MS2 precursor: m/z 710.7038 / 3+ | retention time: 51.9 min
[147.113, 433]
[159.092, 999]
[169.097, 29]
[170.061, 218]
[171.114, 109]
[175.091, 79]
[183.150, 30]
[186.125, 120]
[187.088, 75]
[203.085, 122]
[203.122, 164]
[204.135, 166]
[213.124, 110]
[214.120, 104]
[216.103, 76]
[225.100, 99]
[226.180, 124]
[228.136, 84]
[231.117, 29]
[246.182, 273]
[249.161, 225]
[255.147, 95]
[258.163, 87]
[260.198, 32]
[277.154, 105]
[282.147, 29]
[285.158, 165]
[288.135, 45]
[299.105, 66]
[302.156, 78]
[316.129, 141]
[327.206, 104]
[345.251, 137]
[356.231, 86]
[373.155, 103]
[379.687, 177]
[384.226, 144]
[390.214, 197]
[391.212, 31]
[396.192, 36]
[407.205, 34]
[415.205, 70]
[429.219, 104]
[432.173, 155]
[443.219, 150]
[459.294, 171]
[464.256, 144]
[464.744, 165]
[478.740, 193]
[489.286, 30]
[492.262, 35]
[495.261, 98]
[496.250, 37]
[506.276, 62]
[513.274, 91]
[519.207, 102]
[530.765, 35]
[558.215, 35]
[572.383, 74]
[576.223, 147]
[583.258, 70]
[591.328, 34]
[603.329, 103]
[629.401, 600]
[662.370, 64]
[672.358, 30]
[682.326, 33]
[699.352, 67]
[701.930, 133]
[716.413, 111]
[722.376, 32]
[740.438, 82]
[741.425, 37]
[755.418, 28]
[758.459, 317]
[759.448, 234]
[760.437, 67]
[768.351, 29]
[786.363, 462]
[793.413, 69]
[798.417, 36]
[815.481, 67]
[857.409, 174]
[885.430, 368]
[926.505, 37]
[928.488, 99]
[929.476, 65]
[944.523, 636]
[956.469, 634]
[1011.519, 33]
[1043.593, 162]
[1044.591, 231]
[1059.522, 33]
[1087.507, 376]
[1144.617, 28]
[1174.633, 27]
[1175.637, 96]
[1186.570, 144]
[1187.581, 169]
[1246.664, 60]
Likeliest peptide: YMHSGPIVAMVWEGLNVVK (confidence 99%)
Precursor mass error: +4.4 ppm
Intensity explained: 63%
What each peak is: imm(W) (159.09) | y8 (944.52) | b9 (956.47) | y6 (629.40) | b7 (786.36) | y1 (147.11) | b10 (1087.51) | b8 (885.43) | y2 (246.18) | b9²⁺ (478.74) | y4 (459.29) | b11 13C (1187.58) | internal-GLN (285.16) | internal-MV-CO (203.12) | y9 (1043.59) | b3 (432.17) | b8²⁺ (443.22) | b5 (576.22) | b11 (1186.57) | internal-GLNV (384.23) | y8-NH3²⁺ (464.26) | internal-WE (316.13) | y3 (345.25) | internal-AM (203.09) | internal-NV-CO (186.13) | internal-VA (171.11) | internal-NV (214.12) | internal-LNV (327.21) | internal-WEG (373.16) | b4 (519.21) | internal-HS (225.10) | internal-LN (228.14) | y7-H2O (740.44) | internal-AM-CO (175.09) | internal-VAM (302.16) | y5 (572.38) | internal-WE-CO (288.14) | y8-H2O (926.51) | b5-H2O (558.22) | a10 (1059.52) | internal-MV (231.12) | b7-H2O (768.35) | y10 (1174.63)

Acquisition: Peptides were produced with trypsin as the protease. The instrument was Q Exactive HF.